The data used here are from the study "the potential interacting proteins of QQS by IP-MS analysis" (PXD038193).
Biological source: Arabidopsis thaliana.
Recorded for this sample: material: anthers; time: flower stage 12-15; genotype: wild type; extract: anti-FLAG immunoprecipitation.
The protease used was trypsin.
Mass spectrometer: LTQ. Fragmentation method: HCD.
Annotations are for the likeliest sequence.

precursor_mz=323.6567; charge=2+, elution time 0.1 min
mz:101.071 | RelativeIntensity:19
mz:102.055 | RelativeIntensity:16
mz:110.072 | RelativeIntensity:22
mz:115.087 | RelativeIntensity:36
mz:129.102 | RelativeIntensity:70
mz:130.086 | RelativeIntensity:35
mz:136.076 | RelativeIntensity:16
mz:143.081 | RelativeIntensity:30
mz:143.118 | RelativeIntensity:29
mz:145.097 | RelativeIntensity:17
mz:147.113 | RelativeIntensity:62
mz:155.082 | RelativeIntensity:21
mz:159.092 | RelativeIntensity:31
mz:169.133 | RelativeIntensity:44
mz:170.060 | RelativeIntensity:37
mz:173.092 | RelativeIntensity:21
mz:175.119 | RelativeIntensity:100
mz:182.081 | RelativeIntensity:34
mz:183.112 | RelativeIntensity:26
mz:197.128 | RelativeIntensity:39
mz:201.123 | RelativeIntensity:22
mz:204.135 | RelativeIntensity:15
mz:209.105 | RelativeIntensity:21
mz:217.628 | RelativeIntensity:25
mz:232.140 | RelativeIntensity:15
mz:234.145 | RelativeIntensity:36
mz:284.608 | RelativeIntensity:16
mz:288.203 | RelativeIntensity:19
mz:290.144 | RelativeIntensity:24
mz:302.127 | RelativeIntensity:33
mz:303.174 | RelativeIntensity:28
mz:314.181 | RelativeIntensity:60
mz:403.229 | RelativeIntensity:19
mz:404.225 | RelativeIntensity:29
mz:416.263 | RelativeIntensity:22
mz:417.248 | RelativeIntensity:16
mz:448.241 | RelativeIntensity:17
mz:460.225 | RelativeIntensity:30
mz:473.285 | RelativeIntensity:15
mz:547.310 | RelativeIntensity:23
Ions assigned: 175.119: y1, 232.140: y2, 460.225: y6, 159.092: W immonium
Proposed peptide: WGGGGGR
Match confidence: 0.45
Competing matches: anything else, 0.55